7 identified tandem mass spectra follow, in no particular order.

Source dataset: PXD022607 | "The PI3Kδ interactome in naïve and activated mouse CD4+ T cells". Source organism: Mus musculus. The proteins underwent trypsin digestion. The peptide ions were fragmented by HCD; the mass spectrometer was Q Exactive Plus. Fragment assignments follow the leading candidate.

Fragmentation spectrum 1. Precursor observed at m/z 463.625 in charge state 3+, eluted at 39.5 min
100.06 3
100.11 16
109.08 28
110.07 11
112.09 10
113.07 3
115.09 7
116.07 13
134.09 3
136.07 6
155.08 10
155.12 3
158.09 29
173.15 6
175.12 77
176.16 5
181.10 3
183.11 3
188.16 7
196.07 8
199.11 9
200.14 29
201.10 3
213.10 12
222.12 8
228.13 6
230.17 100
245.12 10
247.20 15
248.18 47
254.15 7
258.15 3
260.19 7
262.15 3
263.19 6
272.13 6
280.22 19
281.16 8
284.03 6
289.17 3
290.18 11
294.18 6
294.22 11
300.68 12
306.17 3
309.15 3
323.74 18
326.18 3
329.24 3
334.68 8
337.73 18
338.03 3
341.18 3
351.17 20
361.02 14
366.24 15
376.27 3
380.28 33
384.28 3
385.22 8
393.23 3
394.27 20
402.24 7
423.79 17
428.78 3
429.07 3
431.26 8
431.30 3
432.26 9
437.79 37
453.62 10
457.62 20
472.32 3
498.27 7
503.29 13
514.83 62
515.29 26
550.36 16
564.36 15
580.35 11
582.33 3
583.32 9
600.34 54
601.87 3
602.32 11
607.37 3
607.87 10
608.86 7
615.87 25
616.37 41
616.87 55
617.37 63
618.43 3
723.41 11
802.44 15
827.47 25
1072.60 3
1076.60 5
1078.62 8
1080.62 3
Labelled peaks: y_1 +R at 175.12 | y_2 +S at 262.15 | y_5 +PGV at 515.29 | y_5^2 at 258.15 | y_6 +S at 602.32 | y_8 +SL at 802.44 | b_1^2 +(+229.16)-K(+229.16) at 294.22 | b_2^2 +S at 337.73 | b_3^2 +L at 394.27 | b_4^2 +S at 437.79 | b_6^2 +PG at 514.83 | b_7^2 +V at 564.36 | b_8^2 +S at 607.87 | y_1-NH3 at 158.09 | y_2-NH3 at 245.12 | y_5-NH3 at 498.27 | b_4-H2O^2 at 428.78 | p-H2O^3 at 457.62 | int(PGV) at 254.15 | int(SPGV) at 341.18 | R-NH3 immonium at 112.09 | tag ion at 230.17
Likeliest peptide: (+229.16)-K(+229.16)SLSPGVSR (prob. 99%)

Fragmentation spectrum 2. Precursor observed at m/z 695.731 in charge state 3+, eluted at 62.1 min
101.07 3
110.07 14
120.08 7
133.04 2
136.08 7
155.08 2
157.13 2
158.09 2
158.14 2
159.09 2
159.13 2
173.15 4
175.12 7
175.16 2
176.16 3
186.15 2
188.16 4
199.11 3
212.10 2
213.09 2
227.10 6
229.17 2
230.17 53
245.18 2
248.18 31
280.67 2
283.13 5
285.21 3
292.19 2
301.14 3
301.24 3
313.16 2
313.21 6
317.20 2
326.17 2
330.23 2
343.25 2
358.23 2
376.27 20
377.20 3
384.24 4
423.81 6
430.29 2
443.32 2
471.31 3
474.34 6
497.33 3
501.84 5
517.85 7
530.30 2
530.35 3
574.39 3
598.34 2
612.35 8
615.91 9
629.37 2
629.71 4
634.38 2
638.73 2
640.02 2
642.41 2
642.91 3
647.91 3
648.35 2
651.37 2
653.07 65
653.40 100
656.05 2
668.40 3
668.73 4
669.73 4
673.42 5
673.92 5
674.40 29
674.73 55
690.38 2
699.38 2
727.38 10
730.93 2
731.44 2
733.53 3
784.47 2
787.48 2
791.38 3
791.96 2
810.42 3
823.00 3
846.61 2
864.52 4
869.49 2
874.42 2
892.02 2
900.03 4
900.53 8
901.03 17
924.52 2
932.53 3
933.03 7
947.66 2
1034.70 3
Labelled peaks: y_1 +K(+229.16) at 376.27 | y_2 +K(+229.16) at 733.53 | y_3 +L at 846.61 | y_3^2 at 423.81 | y_4 +T at 947.66 | y_4^2 at 474.34 | y_5 +S at 1034.70 | y_5^2 at 517.85 | y_6^2 +I at 574.39 | y_7^2 +M(+15.99) at 647.91 | b_1 +(+229.16)-M(+15.99) at 377.20 | b_5 at 791.38 | y_7-CH4SO^2 at 615.91 | b_2-CH4SO at 384.24 | b_3-CH4SO at 497.33 | b_4-CH4SO at 612.35 | b_5-CH4SO at 727.38 | b_6-CH4SO at 874.42 | p-CH4SO^3 at 674.40 | tag ion at 230.17 | p-CH4SO^3 13C at 674.73
Likeliest peptide: (+229.16)-M(+15.99)ALDDM(+15.99)ISTLK(+229.16)K(+229.16) (prob. 90%)

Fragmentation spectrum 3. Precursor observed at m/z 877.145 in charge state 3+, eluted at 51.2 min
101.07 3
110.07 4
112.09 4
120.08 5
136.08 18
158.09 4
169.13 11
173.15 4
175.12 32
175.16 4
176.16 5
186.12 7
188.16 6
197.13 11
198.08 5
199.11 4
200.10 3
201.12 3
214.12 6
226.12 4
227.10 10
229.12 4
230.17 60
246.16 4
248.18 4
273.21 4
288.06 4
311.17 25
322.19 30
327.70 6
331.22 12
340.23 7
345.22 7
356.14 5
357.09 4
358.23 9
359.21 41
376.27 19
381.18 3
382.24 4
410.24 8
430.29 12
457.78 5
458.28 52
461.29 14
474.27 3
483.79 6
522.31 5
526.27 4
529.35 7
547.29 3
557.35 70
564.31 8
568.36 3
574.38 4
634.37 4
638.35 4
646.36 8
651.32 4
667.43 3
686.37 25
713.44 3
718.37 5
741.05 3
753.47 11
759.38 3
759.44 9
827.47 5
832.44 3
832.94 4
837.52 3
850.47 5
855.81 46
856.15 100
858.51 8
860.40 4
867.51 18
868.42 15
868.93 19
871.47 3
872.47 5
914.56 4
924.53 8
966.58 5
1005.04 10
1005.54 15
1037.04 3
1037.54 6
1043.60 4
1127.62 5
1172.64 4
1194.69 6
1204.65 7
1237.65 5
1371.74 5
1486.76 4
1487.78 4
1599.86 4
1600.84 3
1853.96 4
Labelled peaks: y_1 +R at 175.12 | y_2 +A at 246.16 | y_3 +V at 345.22 | y_4 +E at 474.27 | y_10^2 at 718.37 | y_16^2 at 1037.04 | b_1 +(+229.16)-E at 359.21 | b_2 +V at 458.28 | b_3 +V at 557.35 | b_5 +PV at 753.47 | b_6 +N at 867.51 | b_7 +V at 966.58 | b_9 +LD at 1194.69 | y_1-NH3 at 158.09 | y_6-CH4SO at 914.56 | y_7-CH4SO at 1043.60 | y_8-CH4SO at 1172.64 | y_10-CH4SO at 1371.74 | y_10-CH4SO^2 at 686.37 | y_11-CH4SO at 1486.76 | y_12-CH4SO at 1599.86 | y_16-CH4SO^2 at 1005.04 | a_1 at 331.22 | a_2 at 430.29 | a_3 at 529.35 | p-CH4SO^3 at 855.81 | p-NH3^3 at 871.47 | int(PVN) at 311.17 | int(VPVN) at 410.24 | int(PVNVLD) at 638.35 | Q immonium at 101.07 | R-NH3 immonium at 112.09 | tag ion at 230.17 | p-CH4SO^3 13C at 856.15 | y_16-CH4SO^2 13C at 1005.54 | y_16^2 13C at 1037.54
Likeliest peptide: (+229.16)-EVVPVNVLDAQEEM(+15.99)K(+229.16)EVAR (prob. 99%)

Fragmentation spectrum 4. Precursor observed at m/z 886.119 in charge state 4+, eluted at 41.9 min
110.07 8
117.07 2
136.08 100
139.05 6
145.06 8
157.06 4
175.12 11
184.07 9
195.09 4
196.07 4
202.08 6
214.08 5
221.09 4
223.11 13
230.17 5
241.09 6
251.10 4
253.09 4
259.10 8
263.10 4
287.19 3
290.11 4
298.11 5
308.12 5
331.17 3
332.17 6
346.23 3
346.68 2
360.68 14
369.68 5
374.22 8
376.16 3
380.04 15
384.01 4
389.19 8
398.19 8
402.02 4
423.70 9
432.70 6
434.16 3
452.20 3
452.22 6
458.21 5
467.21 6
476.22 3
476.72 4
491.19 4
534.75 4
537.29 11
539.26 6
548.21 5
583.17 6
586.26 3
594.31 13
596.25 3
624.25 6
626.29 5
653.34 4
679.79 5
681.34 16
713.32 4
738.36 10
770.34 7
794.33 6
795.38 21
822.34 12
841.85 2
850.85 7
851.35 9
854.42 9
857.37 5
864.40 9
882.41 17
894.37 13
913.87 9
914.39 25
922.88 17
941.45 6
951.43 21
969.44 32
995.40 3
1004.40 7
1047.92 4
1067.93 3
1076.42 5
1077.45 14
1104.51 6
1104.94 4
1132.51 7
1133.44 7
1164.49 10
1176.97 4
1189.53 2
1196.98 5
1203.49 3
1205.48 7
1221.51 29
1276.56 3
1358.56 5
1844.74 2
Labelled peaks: y_1 +R at 175.12 | y_4 +GGY at 452.22 | y_5 +S at 539.26 | y_6 +S at 626.29 | y_7 +S at 713.32 | y_8 +G at 770.34 | y_9 +S at 857.37 | y_10 +G at 914.39 | y_11 +Y at 1077.45 | y_12 +S at 1164.49 | y_13 +G at 1221.51 | y_14 +H at 1358.56 | y_14^2 at 679.79 | y_19^2 at 822.34 | y_20^2 +G at 850.85 | y_21^2 +S at 894.37 | y_22 +G at 1844.74 | y_22^2 at 922.88 | y_23^2 +Y at 1004.40 | y_24^2 +S at 1047.92 | y_26^2 +GG at 1104.94 | y_28^2 +SG at 1176.97 | y_29^2 +G at 1205.48 | b_1 +(+229.16)-G at 287.19 | b_2 +S at 374.22 | b_3 +Y at 537.29 | b_4 +G at 594.31 | b_5 +S at 681.34 | b_6 +G at 738.36 | b_7 +G at 795.38 | b_8 +S at 882.41 | b_9 +S at 969.44 | b_10 +Y at 1132.51 | b_11 +G at 1189.53 | b_12 +S at 1276.56 | y_13-H2O at 1203.49 | y_20-H2O^2 at 841.85 | y_22-H2O^2 at 913.87 | y_23-H2O^2 at 995.40 | y_25-NH3^2 at 1067.93 | y_29-NH3^2 at 1196.98 | b_8-H2O at 864.40 | b_9-H2O at 951.43 | a_2 at 346.23 | a_5 at 653.34 | a_8 at 854.42 | a_9 at 941.45 | a_10 at 1104.51 | int(GS-CO) at 117.07 | int(GS) at 145.06 | int(GSG-H2O) at 184.07 | int(GH) at 195.09 | int(GSG) at 202.08 | int(YG) at 221.09 | int(SY-CO) at 223.11 | int(SY) at 251.10 | int(GSGG) at 259.10 | int(SYG-H2O) at 290.11 | int(SYG) at 308.12 | H immonium at 110.07 | Y immonium at 136.08 | tag ion at 230.17 | y_20^2 13C at 851.35
Likeliest peptide: (+229.16)-GSYGSGGSSYGSGGGSYGSGGGGGGHGSYGSGSSSGGYR (prob. 99%)

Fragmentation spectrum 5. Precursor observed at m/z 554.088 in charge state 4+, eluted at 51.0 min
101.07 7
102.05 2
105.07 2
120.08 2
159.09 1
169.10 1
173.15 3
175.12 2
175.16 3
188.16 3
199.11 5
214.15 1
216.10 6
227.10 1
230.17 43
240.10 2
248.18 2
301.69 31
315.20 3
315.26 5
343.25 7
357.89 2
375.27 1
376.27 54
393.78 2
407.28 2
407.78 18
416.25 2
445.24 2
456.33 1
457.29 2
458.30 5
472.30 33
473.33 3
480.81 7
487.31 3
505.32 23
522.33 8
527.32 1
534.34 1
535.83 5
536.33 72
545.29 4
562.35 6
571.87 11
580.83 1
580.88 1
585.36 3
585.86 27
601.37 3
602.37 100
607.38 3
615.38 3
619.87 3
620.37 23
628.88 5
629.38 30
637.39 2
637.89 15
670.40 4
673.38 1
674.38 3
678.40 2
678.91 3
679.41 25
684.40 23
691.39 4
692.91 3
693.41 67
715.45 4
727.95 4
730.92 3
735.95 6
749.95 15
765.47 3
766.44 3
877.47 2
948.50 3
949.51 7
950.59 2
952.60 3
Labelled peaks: y_1 +K(+229.16) at 376.27 | y_2 +E at 505.32 | y_3 +P at 602.37 | y_3^2 at 301.69 | y_4 +L at 715.45 | b_1 +(+229.16)-I at 343.25 | b_2 +N at 457.29 | b_3^2 +K(+229.16) at 407.78 | b_4^2 +E at 472.30 | b_5^2 +Q at 536.33 | b_6^2 +V at 585.86 | b_7^2 +S at 629.38 | b_8^2 +Q at 693.41 | b_9^2 +L at 749.95 | y_2-H2O at 487.31 | y_10-H2O^2 at 691.39 | b_5-H2O^2 at 527.32 | b_7-H2O^2 at 620.37 | b_8-H2O^2 at 684.40 | a_1 at 315.26 | int(PE-CO) at 199.11 | int(SQ) at 216.10 | int(PE) at 227.10 | Q immonium at 101.07 | E immonium at 102.05 | tag ion at 230.17
Likeliest peptide: (+229.16)-INK(+229.16)EQVSQLLPEK(+229.16) (prob. 99%)

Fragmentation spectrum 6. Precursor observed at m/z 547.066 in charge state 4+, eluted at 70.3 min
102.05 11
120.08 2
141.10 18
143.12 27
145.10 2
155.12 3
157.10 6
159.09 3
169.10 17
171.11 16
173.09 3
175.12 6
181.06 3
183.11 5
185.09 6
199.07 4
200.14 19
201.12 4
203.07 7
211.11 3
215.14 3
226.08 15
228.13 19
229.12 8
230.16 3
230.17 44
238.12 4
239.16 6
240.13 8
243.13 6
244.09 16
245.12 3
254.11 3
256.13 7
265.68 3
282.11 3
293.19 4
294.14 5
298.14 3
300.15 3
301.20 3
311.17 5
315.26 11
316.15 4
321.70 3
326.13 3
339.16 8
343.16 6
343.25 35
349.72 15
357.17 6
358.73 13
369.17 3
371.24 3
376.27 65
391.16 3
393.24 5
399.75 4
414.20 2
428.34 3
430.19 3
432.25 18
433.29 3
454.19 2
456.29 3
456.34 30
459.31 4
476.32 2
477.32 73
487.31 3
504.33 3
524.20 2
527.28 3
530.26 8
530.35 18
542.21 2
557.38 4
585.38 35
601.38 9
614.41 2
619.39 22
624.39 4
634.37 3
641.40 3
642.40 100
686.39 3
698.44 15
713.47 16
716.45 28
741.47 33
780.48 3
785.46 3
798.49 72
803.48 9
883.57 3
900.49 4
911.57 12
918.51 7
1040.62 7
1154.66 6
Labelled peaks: y_1 +K(+229.16) at 376.27 | y_2 +T at 477.32 | y_2^2 at 239.16 | y_4 +AA at 619.39 | y_5 +P at 716.45 | y_5^2 at 358.73 | y_6 +S at 803.48 | y_7 +D at 918.51 | b_1 +(+229.16)-L at 343.25 | b_2 +L at 456.34 | b_3 +E at 585.38 | b_4 +G at 642.40 | b_5 +V at 741.47 | b_6 +G at 798.49 | b_7 +L at 911.57 | b_8 +E at 1040.62 | b_9 +N at 1154.66 | y_2-H2O at 459.31 | y_2-H2O^2 at 230.16 | y_3-H2O at 530.35 | y_3-H2O^2 at 265.68 | y_4-H2O at 601.38 | y_4-H2O^2 at 301.20 | y_5-H2O at 698.44 | y_5-H2O^2 at 349.72 | y_6-H2O at 785.46 | y_6-H2O^2 at 393.24 | y_7-H2O at 900.49 | b_4-H2O at 624.39 | b_6-H2O at 780.48 | a_1 at 315.26 | a_2 at 428.34 | a_3 at 557.38 | a_4 at 614.41 | a_5 at 713.47 | a_7 at 883.57 | int(PA-CO) at 141.10 | int(GL-CO) at 143.12 | int(AT-CO) at 145.10 | int(GV) at 157.10 | int(PA) at 169.10 | int(GL) at 171.11 | int(AT) at 173.09 | int(SP) at 185.09 | int(NL-CO) at 200.14 | int(LD-CO) at 201.12 | int(DS) at 203.07 | int(LE-CO) at 215.14 | int(EN-H2O) at 226.08 | int(NL) at 228.13 | int(LD) at 229.12 | int(SPA-H2O) at 238.12 | int(PAA) at 240.13 | int(LE) at 243.13 | int(EN) at 244.09 | int(SPA) at 256.13 | int(LDS-H2O) at 298.14 | int(LEG) at 300.15 | int(LDS) at 316.15 | int(LEN-H2O) at 339.16 | int(NLD) at 343.16 | int(LEN) at 357.17 | int(GLEN) at 414.20 | int(NLDS) at 430.19 | E immonium at 102.05 | tag ion at 230.17
Likeliest peptide: (+229.16)-LLEGVGLENLDSPAATK(+229.16) (prob. 99%)

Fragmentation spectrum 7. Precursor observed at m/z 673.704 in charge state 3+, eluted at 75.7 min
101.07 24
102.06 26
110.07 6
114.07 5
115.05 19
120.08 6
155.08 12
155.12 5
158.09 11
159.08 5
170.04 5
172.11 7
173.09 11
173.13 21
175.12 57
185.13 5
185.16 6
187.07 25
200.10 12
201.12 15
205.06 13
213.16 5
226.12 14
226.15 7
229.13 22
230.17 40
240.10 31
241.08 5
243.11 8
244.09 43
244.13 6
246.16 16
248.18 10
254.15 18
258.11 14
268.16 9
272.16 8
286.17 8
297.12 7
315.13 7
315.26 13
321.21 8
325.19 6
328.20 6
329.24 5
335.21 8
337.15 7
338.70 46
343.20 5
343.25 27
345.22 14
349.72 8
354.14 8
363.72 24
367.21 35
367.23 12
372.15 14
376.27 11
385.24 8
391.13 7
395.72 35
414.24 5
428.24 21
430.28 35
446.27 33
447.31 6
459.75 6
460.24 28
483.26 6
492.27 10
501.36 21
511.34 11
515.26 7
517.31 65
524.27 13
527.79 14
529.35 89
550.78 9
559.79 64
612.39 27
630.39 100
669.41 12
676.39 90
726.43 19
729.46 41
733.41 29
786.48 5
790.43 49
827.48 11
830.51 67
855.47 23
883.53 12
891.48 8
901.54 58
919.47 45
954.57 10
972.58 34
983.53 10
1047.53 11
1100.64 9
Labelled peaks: y_1 +R at 175.12 | y_2 +A at 246.16 | y_3 +V at 345.22 | y_4 +T at 446.27 | y_5 +A at 517.31 | y_6 +L at 630.39 | y_7 +V at 729.46 | y_8 +T at 830.51 | y_9 +A at 901.54 | y_10 +A at 972.58 | y_11 +Q at 1100.64 | b_1 +(+229.16)-I at 343.25 | b_2 +S at 430.28 | b_3 +V at 529.35 | b_4 +M(+15.99) at 676.39 | b_5 +G at 733.41 | b_6 +G at 790.43 | b_7 +E at 919.47 | b_8 +Q at 1047.53 | y_1-NH3 at 158.09 | y_2-NH3 at 229.13 | y_3-NH3 at 328.20 | y_9-H2O at 883.53 | y_10-H2O at 954.57 | b_3-H2O at 511.34 | b_4-CH4SO at 612.39 | b_5-CH4SO at 669.41 | b_6-CH4SO at 726.43 | b_7-CH4SO at 855.47 | b_8-CH4SO at 983.53 | a_1 at 315.26 | a_3 at 501.36 | a_7 at 891.48 | int(GG) at 115.05 | int(AT-H2O) at 155.08 | int(GE-CO) at 159.08 | int(QA-CO) at 172.11 | int(AT) at 173.09 | int(TV-CO) at 173.13 | int(LA) at 185.13 | int(VL-CO) at 185.16 | int(GE) at 187.07 | int(QA) at 200.10 | int(TV) at 201.12 | int(M(+15.99)G) at 205.06 | int(VL) at 213.16 | int(AAT-H2O) at 226.12 | int(EQ-H2O) at 240.10 | int(GGE) at 244.09 | int(AAT) at 244.13 | int(ATV-H2O) at 254.15 | int(EQ) at 258.11 | int(LAT-H2O) at 268.16 | int(ATV) at 272.16 | int(LAT) at 286.17 | int(GEQ-H2O) at 297.12 | int(GEQ) at 315.13 | int(AATV) at 343.20 | int(GGEQ) at 372.15 | int(ATVL) at 385.24 | int(M(+15.99)GGE) at 391.13 | Q immonium at 101.07 | E immonium at 102.06 | tag ion at 230.17
Likeliest peptide: (+229.16)-ISVM(+15.99)GGEQAATVLATVAR (prob. 99%)